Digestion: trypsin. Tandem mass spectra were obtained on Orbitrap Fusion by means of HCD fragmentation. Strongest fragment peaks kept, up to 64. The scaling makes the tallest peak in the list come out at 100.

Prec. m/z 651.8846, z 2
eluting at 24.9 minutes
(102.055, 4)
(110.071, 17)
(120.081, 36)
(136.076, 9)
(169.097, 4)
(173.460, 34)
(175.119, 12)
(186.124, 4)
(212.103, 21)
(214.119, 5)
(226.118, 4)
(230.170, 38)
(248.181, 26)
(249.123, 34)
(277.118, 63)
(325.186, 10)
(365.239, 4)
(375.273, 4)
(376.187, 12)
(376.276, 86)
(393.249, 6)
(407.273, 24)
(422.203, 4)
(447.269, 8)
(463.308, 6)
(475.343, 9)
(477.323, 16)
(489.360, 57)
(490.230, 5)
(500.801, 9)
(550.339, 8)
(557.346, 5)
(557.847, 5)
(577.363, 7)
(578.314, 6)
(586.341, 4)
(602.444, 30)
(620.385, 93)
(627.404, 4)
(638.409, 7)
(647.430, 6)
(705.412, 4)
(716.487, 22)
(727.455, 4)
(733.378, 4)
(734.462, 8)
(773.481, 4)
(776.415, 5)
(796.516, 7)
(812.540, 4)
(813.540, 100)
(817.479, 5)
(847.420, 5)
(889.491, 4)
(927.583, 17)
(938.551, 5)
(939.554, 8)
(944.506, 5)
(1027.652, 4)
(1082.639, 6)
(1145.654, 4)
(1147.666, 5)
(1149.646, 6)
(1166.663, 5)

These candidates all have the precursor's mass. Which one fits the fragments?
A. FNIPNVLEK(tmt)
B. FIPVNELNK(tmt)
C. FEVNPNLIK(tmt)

Select C (FEVNPNLIK(tmt)). Match counts for b and y ions: 1 for A, 1 for B and 10 for C.

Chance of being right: 99%
What each peak is: 813.54 (y5); 376.28 (y1); 277.12 (b2); 489.36 (y2); 230.17 (tag ion); 120.08 (imm. F); 249.12 (a2); 602.44 (y3); 407.27 (y5++); 716.49 (y4); 212.10 (int(NP)); 927.58 (y6); 376.19 (b3); 325.19 (int(PNL)); 796.52 (y5-NH3); 214.12 (int(VN)); 490.23 (b4); 102.06 (imm. E); 186.12 (int(VN-CO))